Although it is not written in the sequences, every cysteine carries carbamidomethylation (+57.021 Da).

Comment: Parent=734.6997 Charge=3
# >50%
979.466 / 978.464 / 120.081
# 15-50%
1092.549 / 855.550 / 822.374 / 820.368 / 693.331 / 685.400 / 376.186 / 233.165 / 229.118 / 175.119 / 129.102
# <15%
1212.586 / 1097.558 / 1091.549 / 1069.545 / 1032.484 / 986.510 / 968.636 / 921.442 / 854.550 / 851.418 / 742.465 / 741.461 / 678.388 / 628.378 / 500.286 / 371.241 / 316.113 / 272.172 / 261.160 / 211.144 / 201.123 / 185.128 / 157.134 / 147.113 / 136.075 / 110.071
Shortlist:
1) HQVMINQFVLTAGCAADQAK: tentative, 60%
Observed mass: 2201.077 Da
Peak assignments: 110.071 Imm-H; 120.081 Imm-F; 129.102 y1-H2O; 147.113 y1; 201.123 y2-NH3; 820.368 y8; 851.418 b7; 1097.558 b9
Likely co-fragmented peptide: IPEHDLDPNVTIILKEPVR, charge 3, m/z 733.41; its peaks: 175.119 y1; 211.144 b2; 371.241 y3; 500.286 y4; 628.378 y5; 741.461 y6; 854.550 y7

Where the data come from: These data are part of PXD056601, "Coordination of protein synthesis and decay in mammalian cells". organism=Mus musculus. The enzyme used for digestion was trypsin. Fragment spectra were generated by HCD and measured on Orbitrap Exploris 480.